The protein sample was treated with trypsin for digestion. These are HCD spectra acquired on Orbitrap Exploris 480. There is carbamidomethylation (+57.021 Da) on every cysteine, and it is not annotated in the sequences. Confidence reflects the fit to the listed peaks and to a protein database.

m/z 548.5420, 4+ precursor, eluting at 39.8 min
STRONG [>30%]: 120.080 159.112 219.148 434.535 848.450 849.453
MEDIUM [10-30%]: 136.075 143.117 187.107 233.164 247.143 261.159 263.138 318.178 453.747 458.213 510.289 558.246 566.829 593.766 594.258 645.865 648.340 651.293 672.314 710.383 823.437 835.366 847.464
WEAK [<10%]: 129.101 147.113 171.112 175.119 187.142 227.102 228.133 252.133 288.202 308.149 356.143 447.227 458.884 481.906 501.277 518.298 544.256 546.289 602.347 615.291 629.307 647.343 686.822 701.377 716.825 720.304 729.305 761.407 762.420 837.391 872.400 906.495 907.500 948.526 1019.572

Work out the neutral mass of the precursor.
First m/z − 1.00728, then × 4: 2190.139 Da.

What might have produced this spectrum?
VFAVEPEESAILSGRPAGPHK
Certainty: 99%

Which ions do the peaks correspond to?
120.080 [imm. F], 129.101 [y1-H2O], 147.113 [y1], 219.148 [a2], 247.143 [b2], 318.178 [b3], 356.143 [EPE internal], 453.747 [y9^2], 501.277 [y10-H2O^2], 510.289 [y10^2], 518.298 [a5], 546.289 [b5], 566.829 [y11^2], 602.347 [y12^2], 645.865 [y13^2], 701.377 [y14-H2O^2], 710.383 [y14^2], 823.437 [y16^2], 906.495 [y9], 907.500 [y9 13C], 1019.572 [y10]

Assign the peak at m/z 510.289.
It is y10^2 at m/z 510.289: the last 10 residues (LSGRPAGPHK), charge 2+.

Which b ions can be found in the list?
b2, b3 and b5.